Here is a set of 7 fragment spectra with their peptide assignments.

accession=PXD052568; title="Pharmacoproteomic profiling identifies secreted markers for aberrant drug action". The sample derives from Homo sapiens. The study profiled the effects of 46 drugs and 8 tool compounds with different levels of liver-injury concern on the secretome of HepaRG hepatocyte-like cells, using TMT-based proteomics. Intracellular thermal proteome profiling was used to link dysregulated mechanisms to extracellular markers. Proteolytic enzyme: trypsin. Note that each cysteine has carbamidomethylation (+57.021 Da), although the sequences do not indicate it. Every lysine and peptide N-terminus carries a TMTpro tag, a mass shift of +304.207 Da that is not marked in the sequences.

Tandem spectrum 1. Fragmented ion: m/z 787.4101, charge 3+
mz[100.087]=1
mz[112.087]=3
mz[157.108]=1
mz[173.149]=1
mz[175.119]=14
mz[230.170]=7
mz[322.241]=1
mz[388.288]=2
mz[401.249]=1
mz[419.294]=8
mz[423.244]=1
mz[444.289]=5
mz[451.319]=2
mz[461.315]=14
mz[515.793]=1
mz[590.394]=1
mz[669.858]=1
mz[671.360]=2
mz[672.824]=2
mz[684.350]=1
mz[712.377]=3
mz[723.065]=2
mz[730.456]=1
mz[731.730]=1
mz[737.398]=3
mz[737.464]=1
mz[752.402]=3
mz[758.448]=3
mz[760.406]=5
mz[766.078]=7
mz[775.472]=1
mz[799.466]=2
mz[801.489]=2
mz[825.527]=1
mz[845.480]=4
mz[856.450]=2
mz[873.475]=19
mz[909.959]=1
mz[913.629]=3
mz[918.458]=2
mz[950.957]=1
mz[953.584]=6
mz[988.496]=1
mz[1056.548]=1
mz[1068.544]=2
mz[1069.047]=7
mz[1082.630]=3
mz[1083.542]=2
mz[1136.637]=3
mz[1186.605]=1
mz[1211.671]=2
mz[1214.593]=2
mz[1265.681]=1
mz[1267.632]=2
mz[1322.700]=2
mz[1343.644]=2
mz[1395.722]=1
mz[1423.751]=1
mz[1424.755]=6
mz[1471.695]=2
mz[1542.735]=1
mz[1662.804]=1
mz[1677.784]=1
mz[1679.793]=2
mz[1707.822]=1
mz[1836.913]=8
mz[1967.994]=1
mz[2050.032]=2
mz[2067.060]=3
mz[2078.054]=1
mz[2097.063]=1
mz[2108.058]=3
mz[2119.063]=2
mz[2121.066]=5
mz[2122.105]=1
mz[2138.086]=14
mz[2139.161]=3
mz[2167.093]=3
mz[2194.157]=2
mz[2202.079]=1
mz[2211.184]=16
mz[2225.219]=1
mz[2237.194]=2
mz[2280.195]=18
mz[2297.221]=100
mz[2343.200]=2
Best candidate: RPAEDM[+15.9949]EEEQAFKR
How sure: 99%
Error: -0.1 ppm | Share of listed intensity explained: 24% | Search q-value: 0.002 | Neutral mass: 2359.208 Da
Annotation: immonium R-NH3 = 112.087, y1-H2O = 157.108, y1 = 175.119, b1 = 461.315, y2-NH3 = 590.394, a4 = 730.456, y3-NH3 = 737.464, b4 = 758.448, precursor-CH4SO^3 = 766.078, y4 = 825.527, a5 = 845.480, b5-NH3 = 856.450, b5 = 873.475, y5 = 953.584, y6 = 1082.630, y7 = 1211.671, b8-CH4SO = 1214.593, y8-H2O = 1322.700, b9-CH4SO = 1343.644, y9-CH4SO = 1423.751, b10-CH4SO = 1471.695, b11-CH4SO = 1542.735, b13-CH4SO = 2122.105

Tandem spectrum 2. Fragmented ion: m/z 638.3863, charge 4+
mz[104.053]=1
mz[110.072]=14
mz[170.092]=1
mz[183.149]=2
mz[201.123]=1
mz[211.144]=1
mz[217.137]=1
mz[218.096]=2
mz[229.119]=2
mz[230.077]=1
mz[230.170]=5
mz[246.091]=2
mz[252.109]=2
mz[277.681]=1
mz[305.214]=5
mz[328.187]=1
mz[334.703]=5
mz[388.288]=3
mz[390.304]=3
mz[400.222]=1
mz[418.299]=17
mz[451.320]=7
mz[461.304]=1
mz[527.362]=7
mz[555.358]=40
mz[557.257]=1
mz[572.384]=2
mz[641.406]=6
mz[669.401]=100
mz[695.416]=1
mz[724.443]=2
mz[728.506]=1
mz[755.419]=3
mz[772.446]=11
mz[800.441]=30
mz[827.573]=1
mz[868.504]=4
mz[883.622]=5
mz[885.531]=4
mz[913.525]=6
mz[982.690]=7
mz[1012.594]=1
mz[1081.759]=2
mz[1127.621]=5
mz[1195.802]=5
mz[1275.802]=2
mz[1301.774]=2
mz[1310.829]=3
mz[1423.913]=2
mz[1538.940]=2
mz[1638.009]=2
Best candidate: LHNMIVDLDNVVKK
How sure: 99%
Error: -0.9 ppm | Share of listed intensity explained: 88% | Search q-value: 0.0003 | Neutral mass: 2549.516 Da
Annotation: immonium M = 104.053, immonium H = 110.072, internal DL-CO = 201.123, internal NM-CO = 218.096, internal DL = 229.119, internal DN = 230.077, internal NM = 246.091, internal HN = 252.109, cleaved tag = 305.214, internal IVD = 328.187, a1 = 390.304, b1 = 418.299, y1 = 451.320, a2 = 527.362, b2 = 555.358, a3 = 641.406, b3 = 669.401, a4 = 772.446, b4 = 800.441, y2 = 883.622, a5 = 885.531, b5 = 913.525, y3 = 982.690, b6 = 1012.594, y4 = 1081.759, b7 = 1127.621, y5 = 1195.802, y6 = 1310.829, y7 = 1423.913, y8 = 1538.940, y9 = 1638.009

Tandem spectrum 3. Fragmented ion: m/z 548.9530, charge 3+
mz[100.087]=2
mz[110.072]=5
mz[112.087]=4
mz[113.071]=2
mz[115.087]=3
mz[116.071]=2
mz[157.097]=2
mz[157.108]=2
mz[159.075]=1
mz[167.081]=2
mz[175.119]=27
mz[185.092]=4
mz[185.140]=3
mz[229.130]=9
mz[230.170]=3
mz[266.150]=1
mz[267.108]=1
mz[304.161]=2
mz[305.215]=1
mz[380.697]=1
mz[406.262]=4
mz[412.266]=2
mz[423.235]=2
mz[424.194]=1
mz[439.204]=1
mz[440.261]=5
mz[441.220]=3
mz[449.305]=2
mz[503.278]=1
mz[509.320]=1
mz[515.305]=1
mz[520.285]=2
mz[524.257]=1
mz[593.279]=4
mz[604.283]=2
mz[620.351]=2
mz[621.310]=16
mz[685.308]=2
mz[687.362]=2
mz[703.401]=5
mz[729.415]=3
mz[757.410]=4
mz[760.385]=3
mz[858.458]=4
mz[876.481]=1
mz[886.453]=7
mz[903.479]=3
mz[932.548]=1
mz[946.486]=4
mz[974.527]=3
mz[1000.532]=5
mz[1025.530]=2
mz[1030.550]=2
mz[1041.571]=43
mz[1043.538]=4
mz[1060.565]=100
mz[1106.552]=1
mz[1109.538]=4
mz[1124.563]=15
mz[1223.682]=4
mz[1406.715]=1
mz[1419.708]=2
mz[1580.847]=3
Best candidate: TDPSVRPM[+15.9949]HER
How sure: 99%
Error: -0.2 ppm | Share of listed intensity explained: 53% | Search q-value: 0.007 | Neutral mass: 1643.837 Da
Annotation: immonium H = 110.072, immonium R-NH3 = 112.087, y1-H2O = 157.108, y1 = 175.119, y2 = 304.161, cleaved tag = 305.215, b1 = 406.262, y3-NH3 = 424.194, y3 = 441.220, b2-H2O = 503.278, y4-CH4SO = 524.257, y5-CH4SO = 621.310, y5 = 685.308, b4-H2O = 687.362, y7-CH4SO = 876.481, y9-CH4SO = 1060.565, y9-H2O = 1106.552, y9 = 1124.563

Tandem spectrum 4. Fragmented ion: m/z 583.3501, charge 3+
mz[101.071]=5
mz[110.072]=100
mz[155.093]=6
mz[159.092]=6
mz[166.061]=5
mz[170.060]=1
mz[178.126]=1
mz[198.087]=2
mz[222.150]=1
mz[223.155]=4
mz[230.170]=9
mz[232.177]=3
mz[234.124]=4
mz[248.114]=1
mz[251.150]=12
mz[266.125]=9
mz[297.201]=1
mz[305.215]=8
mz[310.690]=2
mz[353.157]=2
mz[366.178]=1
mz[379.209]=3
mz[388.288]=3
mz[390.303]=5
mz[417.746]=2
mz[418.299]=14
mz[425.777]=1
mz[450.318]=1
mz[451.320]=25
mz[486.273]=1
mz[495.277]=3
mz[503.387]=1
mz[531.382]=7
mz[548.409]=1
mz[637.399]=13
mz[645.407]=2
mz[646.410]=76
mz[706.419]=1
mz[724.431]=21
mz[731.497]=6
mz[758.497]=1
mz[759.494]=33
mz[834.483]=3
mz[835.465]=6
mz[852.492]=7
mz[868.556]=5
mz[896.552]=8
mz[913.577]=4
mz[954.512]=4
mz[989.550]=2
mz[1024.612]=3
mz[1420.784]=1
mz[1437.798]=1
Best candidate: LLDLHQSWK
How sure: 99%
Error: +0.4 ppm | Share of listed intensity explained: 88% | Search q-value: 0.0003 | Neutral mass: 1747.028 Da
Annotation: immonium Q = 101.071, immonium H = 110.072, immonium W = 159.092, internal LH-CO = 223.155, internal LH = 251.150, internal HQ = 266.125, cleaved tag = 305.215, y2-NH3^2 = 310.690, internal HQS = 353.157, internal DLH = 366.178, internal LHQ = 379.209, a1 = 390.303, y4-H2O^2 = 417.746, b1 = 418.299, y1 = 451.320, y5-H2O^2 = 486.273, y5^2 = 495.277, a2 = 503.387, b2 = 531.382, y2 = 637.399, b3 = 646.410, y3-H2O = 706.419, y3 = 724.431, a4 = 731.497, b4 = 759.494, y4-H2O = 834.483, y4-NH3 = 835.465, y4 = 852.492, a5 = 868.556, b5 = 896.552, y5 = 989.550, b6 = 1024.612

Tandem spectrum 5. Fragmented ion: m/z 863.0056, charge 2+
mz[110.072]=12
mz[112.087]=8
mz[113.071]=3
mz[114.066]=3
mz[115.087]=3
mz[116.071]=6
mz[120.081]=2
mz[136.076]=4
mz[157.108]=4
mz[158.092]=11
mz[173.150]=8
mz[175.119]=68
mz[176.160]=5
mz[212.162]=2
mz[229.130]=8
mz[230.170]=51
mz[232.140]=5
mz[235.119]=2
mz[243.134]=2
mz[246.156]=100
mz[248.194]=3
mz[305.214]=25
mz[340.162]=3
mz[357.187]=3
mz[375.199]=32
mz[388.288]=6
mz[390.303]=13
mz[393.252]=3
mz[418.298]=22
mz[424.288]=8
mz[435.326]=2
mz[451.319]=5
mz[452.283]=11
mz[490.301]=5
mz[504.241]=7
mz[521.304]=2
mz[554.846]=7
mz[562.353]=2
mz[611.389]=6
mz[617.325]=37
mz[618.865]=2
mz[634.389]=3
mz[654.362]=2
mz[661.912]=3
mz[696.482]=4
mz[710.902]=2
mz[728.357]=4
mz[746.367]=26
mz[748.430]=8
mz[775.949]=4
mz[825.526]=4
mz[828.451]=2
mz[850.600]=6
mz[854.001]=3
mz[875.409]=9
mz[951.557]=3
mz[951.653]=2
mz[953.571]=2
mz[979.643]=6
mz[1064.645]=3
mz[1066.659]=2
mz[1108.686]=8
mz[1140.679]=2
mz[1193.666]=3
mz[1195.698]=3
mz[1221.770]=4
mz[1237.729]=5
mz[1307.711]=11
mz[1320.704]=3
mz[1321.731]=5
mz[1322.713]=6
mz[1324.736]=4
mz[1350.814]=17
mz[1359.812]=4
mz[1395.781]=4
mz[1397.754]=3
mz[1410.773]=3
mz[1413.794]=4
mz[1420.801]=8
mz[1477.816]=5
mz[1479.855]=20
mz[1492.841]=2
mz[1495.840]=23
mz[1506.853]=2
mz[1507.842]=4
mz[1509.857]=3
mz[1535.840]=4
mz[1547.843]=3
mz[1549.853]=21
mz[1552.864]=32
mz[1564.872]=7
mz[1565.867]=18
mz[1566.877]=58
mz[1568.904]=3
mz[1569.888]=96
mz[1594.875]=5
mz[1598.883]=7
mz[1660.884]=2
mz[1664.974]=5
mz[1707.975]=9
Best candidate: LKEELEEAR
How sure: 99%
Error: +0.1 ppm | Share of listed intensity explained: 46% | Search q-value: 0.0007 | Neutral mass: 1723.997 Da
Annotation: immonium R-NH3 = 112.087, y1-H2O = 157.108, y1-NH3 = 158.092, y1 = 175.119, y2-NH3 = 229.130, internal EL = 243.134, y2 = 246.156, cleaved tag = 305.214, y3-H2O = 357.187, y3 = 375.199, a1 = 390.303, b1 = 418.298, y4 = 504.241, b4^2 = 554.846, internal KE = 562.353, b5^2 = 611.389, y5 = 617.325, y8^2 = 654.362, y6-H2O = 728.357, y6 = 746.367, b8^2 = 775.949, b2 = 850.600, precursor-H2O^2 = 854.001, y7 = 875.409, a3 = 951.653, b3 = 979.643, b4 = 1108.686, b5 = 1221.770, y8 = 1307.711, b6 = 1350.814, b7 = 1479.855

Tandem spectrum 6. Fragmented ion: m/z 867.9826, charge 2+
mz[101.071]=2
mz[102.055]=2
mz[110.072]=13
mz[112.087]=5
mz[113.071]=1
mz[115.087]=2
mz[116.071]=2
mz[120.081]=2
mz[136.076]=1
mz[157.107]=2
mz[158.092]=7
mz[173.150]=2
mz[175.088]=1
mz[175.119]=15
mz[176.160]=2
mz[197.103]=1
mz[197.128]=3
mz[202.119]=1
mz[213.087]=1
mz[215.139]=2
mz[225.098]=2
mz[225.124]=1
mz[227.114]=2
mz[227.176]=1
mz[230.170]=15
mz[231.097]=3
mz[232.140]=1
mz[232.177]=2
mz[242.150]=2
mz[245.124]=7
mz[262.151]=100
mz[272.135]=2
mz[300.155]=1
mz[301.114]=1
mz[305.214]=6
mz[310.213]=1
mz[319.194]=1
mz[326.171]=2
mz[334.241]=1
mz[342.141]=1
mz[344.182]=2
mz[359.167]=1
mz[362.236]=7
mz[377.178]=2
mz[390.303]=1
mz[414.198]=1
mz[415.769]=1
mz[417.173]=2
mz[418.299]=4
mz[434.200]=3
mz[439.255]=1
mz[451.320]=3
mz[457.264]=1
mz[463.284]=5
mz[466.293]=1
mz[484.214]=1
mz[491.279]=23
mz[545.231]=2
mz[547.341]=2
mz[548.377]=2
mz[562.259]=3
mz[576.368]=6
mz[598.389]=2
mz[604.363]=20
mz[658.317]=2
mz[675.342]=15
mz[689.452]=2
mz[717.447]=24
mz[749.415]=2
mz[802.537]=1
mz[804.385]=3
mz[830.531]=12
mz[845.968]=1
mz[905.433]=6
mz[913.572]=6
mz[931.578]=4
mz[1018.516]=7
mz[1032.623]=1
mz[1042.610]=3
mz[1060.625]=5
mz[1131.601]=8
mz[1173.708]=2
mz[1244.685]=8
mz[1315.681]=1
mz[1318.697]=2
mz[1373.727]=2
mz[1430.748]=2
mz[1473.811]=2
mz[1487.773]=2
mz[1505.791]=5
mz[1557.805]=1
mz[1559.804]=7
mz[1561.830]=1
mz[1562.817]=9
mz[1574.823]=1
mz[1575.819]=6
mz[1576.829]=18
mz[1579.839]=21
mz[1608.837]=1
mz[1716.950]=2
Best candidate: GEILLTELQGDSR
How sure: 99%
Error: +1.3 ppm | Share of listed intensity explained: 69% | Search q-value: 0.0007 | Neutral mass: 1733.951 Da
Annotation: immonium Q = 101.071, immonium E = 102.055, immonium R-NH3 = 112.087, y1-H2O = 157.107, y1-NH3 = 158.092, y1 = 175.119, internal LT-H2O = 197.128, internal TE-H2O = 213.087, internal LT = 215.139, internal IL = 227.176, internal TE = 231.097, internal LQ = 242.150, y2-NH3 = 245.124, y2 = 262.151, internal QGD = 301.114, cleaved tag = 305.214, internal LTE-H2O = 326.171, a1 = 334.241, internal LTE = 344.182, y3-H2O = 359.167, b1 = 362.236, y3 = 377.178, internal LQGD = 414.198, y4-NH3 = 417.173, y4 = 434.200, internal LLTE = 457.264, a2 = 463.284, b2 = 491.279, y5-NH3 = 545.231, y5 = 562.259, a3 = 576.368, b3 = 604.363, y6-NH3 = 658.317, y6 = 675.342, a4 = 689.452, b4 = 717.447, a5 = 802.537, y7 = 804.385, b5 = 830.531, y8 = 905.433, b6-H2O = 913.572, b6 = 931.578, y9 = 1018.516, a7 = 1032.623, b7-H2O = 1042.610, b7 = 1060.625, y10 = 1131.601, b8 = 1173.708, y11 = 1244.685, y12 = 1373.727, b11 = 1473.811

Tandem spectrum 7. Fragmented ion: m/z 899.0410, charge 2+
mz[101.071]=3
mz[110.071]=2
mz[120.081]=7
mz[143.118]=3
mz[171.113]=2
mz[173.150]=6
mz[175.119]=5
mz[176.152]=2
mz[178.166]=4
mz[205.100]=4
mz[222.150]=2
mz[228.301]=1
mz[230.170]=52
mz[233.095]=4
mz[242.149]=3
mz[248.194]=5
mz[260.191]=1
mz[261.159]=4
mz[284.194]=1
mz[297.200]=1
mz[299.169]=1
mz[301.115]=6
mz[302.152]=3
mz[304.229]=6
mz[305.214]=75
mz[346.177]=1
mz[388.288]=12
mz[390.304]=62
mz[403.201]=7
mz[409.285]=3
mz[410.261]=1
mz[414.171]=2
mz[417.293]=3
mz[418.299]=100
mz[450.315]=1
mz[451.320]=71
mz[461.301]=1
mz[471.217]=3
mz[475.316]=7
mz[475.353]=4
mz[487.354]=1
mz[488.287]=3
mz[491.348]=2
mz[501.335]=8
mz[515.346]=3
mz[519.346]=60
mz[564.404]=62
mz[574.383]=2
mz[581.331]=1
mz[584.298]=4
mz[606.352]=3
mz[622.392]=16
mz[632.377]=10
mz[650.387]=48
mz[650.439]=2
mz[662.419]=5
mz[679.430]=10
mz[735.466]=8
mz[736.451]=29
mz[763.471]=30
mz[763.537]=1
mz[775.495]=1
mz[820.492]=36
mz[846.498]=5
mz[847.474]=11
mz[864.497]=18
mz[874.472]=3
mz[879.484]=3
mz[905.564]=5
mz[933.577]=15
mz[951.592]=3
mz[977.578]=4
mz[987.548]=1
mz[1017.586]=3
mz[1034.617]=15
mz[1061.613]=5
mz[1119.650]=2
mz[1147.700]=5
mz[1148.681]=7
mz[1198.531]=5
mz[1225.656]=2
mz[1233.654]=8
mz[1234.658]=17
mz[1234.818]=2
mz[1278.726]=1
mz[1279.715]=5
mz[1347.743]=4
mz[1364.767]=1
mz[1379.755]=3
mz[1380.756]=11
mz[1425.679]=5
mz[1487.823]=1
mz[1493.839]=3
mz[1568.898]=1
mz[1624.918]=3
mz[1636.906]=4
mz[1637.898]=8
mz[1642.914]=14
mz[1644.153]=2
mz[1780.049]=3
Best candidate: ITMLGIQGDLK
How sure: 99%
Error: -2.9 ppm | Share of listed intensity explained: 68% | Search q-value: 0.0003 | Neutral mass: 1796.067 Da
Annotation: immonium Q = 101.071, internal LG-CO = 143.118, internal LG = 171.113, internal TM-CO = 205.100, internal TM = 233.095, internal IQ = 242.149, internal GIQ = 299.169, internal QGD = 301.115, internal MLG = 302.152, cleaved tag = 305.214, internal TML = 346.177, a1 = 390.304, internal TMLG = 403.201, b1 = 418.299, y1 = 451.320, a2 = 491.348, b2-H2O = 501.335, b2 = 519.346, y2 = 564.404, a3 = 622.392, b3-H2O = 632.377, b3 = 650.387, y3 = 679.430, y4 = 736.451, b4 = 763.471, b5 = 820.492, y5-H2O = 846.498, b6 = 933.577, y7-NH3 = 1017.586, y7 = 1034.617, y8 = 1147.700